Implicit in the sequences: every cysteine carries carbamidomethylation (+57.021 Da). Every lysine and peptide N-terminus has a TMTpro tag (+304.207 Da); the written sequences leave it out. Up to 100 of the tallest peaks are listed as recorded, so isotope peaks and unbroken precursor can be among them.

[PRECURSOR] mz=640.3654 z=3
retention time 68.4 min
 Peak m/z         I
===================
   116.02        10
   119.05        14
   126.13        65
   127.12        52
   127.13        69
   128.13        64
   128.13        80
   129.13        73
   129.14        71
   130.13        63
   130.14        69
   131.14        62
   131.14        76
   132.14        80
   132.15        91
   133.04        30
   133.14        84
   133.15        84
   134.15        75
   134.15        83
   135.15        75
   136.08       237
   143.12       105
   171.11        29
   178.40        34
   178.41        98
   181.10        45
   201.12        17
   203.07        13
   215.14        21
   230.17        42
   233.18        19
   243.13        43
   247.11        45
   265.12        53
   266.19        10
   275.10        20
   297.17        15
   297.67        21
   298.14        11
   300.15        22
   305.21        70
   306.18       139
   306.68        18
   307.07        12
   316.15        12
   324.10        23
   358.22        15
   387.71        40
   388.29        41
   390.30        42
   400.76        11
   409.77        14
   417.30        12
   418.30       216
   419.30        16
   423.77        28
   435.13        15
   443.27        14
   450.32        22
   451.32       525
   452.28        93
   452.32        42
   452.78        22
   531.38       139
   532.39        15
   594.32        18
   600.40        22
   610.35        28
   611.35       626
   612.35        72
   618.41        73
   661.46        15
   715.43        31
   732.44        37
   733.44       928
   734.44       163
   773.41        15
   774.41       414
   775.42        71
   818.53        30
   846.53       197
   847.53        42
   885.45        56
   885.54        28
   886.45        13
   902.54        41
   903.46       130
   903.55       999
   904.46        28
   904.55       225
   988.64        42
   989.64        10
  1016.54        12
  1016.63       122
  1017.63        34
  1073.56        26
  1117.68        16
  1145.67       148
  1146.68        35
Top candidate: ILSDIGLEYCK (0.99)
Calculated mass: 1918.0731 Da; Precursor mass error: +0.7 ppm; Explained intensity: 90%; Backbone bonds with an ion: 10 of 10; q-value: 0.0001; Measured neutral mass: 1918.074 Da; Residues the ladder does not order: none
Peak labels:
reporter 126.13
reporter 127.12
reporter 127.13
reporter 128.13
reporter 128.13
reporter 129.13
reporter 129.14
reporter 130.13
reporter 130.14
reporter 131.14
reporter 131.14
reporter 132.14
reporter 132.15
Imm-C(cam) 133.04
reporter 133.14
reporter 133.15
reporter 134.15
reporter 134.15
reporter 135.15
Imm-Y 136.08
internal IG-CO 143.12
internal IG 171.11
internal LS 201.12
internal SD 203.07
internal LE-CO 215.14
internal LE 243.13
y2-NH3 2+ 297.67
internal LSD-H2O 298.14
internal GLE 300.15
cleaved tag 305.21
y2 2+ 306.18
y2 2+ 13C 306.68
internal LSD 316.15
internal YC 324.10
y3 2+ 387.71
a1 390.30
b1 418.30
b1 13C 419.30
y1 451.32
y1 13C 452.32
b2 531.38
b2 13C 532.39
y2-NH3 594.32
b3-H2O 600.40
y2 611.35
y2 13C 612.35
b3 618.41
b4-H2O 715.43
b4 733.44
b4 13C 734.44
y3 774.41
y3 13C 775.42
a5 818.53
b5 846.53
b5 13C 847.53
y4-H2O 885.45
b6-H2O 885.54
y4-H2O 13C 886.45
y4 903.46
b6 903.55
y4 13C 904.46
b6 13C 904.55
a7 988.64
a7 13C 989.64
y5 1016.54
b7 1016.63
b7 13C 1017.63
y6 1073.56
a8 1117.68
b8 1145.67
b8 13C 1146.68

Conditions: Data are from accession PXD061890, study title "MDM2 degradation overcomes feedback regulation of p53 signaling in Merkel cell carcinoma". The sample derives from Homo sapiens. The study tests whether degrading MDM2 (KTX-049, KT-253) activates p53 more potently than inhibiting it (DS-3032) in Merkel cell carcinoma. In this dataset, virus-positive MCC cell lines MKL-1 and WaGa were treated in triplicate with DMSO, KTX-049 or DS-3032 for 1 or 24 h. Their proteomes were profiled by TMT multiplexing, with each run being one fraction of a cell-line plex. Peptides were produced with trypsin as the protease. For these measurements the instrument was Orbitrap Fusion Lumos and fragmentation was done by HCD.